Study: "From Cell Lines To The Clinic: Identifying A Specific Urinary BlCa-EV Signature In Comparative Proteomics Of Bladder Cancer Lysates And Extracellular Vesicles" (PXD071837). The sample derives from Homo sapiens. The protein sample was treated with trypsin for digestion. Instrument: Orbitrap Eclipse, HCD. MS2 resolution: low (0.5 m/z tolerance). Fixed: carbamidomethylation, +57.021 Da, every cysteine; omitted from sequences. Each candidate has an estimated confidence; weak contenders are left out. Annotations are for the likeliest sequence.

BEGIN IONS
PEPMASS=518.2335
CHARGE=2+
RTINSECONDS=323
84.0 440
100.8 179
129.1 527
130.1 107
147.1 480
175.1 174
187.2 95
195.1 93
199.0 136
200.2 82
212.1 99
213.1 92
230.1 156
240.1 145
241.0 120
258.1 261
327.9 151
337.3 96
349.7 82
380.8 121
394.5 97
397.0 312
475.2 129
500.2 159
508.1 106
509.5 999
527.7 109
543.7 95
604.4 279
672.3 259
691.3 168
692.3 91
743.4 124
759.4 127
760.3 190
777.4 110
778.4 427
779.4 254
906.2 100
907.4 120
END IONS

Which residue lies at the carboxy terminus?
The residue is lysine (K).

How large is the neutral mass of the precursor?
1034.452 Da, the result of (m/z minus 1.00728) times 2.

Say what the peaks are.
147.1	y1
475.2	y4
604.4	y5
691.3	y6
778.4	y7
907.4	y8
258.1	b2
129.1	y1-H2O
760.3	y7-H2O
240.1	b2-H2O
672.3	b6-H2O
230.1	a2
509.5	precursor-H2O²⁺
692.3	y6 isotope
779.4	y7 isotope

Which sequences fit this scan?
1) QESSEEAQK | 99%

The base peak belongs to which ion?
The signal at m/z 509.5 corresponds to precursor-H2O²⁺, namely the whole peptide after loss of water.

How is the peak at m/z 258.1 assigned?
Identity of m/z 258.1: b2 - the first 2 residues (QE), charge 1+.

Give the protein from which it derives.
Myb/SANT-like DNA-binding domain-containing protein 2 (MSANTD2, Q6P1R3), residues 269 to 277.